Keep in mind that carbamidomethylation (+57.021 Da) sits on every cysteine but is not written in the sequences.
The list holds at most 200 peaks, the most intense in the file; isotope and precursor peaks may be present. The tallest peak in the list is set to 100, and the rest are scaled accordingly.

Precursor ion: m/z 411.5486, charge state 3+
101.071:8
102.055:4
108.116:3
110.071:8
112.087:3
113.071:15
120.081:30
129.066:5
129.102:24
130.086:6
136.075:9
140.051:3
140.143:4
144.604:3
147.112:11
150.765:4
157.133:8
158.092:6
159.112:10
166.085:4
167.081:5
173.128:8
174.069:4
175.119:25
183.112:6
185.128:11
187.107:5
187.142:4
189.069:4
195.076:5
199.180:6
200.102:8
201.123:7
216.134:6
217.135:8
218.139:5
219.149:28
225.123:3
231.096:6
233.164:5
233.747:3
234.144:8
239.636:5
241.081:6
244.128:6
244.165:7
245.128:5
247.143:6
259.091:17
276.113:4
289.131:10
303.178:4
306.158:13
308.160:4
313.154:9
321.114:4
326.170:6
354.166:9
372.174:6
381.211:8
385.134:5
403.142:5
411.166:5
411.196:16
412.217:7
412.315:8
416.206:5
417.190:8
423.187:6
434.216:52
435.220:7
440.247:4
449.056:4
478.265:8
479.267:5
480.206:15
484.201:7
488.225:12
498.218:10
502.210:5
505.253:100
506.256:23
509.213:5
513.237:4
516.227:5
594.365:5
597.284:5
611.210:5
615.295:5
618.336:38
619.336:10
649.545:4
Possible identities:
  EEISGVLAQMR, 0.99
Modified residues: none
Chemical formula: C51H89N15O18S
Calculated monoisotopic mass: 1231.6231 Da
Mass error: +0.7 ppm
Intensity explained: 51%
Backbone bonds with an ion: 8 of 10
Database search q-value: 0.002
Source protein: 60S ribosomal protein L36 (LOC116291596, A0A6P8HDY7)
Position in protein: 88-98
Measured neutral mass: 1231.624 Da
Order taken from the database: S4-G5
Fragment annotation: 505.25 is y4, 434.22 is y3, 618.34 is y5, 175.12 is y1, 506.26 is y4+i, 259.09 is b2, 306.16 is y2, 488.23 is y4-NH3, 185.13 is int(LA), 498.22 is b5-H2O, 619.34 is y5+i, 289.13 is y2-NH3, 354.17 is b3-H2O, 101.07 is Imm-Q, 157.13 is int(LA-CO), 173.13 is int(IS-CO), 417.19 is y3-NH3, 200.10 is int(AQ), 201.12 is int(IS), 435.22 is y3+i, 158.09 is y1-NH3, 231.10 is a2, 241.08 is b2-H2O, 372.17 is b3, 183.11 is int(IS-H2O), 244.13 is int(SGV), 597.28 is b6-H2O, 516.23 is b5, 615.30 is b6, 416.21 is y3-H2O, 102.06 is a1, 112.09 is Imm-R-NH3

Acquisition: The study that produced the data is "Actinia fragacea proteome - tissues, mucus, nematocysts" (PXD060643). This sample is of Actinia fragacea origin. Conditions of this sample: material: nematocysts; extract: SDT buffer protein extract, trypsin digest. The digest was prepared with trypsin. MS instrument: Q Exactive HF.